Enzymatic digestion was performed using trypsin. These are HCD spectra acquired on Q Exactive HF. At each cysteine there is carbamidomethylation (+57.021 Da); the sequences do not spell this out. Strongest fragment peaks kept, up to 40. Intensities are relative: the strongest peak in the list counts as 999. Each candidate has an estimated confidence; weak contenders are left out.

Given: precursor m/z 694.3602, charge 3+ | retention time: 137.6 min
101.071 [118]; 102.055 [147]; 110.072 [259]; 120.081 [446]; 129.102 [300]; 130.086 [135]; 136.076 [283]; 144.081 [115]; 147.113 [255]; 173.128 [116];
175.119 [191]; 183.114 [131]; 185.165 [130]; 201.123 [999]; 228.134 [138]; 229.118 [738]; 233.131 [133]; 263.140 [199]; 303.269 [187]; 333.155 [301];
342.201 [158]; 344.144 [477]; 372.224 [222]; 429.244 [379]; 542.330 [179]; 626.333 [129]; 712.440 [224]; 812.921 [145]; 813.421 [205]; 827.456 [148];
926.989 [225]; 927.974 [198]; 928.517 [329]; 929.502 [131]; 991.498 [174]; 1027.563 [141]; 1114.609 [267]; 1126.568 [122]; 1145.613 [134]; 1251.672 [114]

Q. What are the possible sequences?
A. VEDIIMEHSVTDGLLGPGAK
Probability correct: 0.99

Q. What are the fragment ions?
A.
201.12 → a2
229.12 → b2
344.14 → b3
429.24 → y5
928.52 → y10
129.10 → y1-H2O
1114.61 → y12
110.07 → imm. H
147.11 → y1
926.99 → y18^2
712.44 → y8
372.22 → y4
813.42 → y16^2 iso1
542.33 → y6
991.50 → y19^2
342.20 → internal DII
827.46 → y9
102.06 → imm. E
812.92 → y16^2
1027.56 → y11
130.09 → y1-NH3
626.33 → y13^2
1251.67 → y13

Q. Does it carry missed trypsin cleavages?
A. Missed cleavages: none.

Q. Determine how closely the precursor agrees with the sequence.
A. The mass error is +3.7 ppm, as the calculated m/z is 694.3576.

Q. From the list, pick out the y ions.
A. y1, y4, y5, y6, y8, y9, y10, y11, y12, y13, y16, y18 and y19.

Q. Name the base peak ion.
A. Assignment for m/z 201.123: a2, i.e. the first 2 residues (VE), charge 1+, minus CO.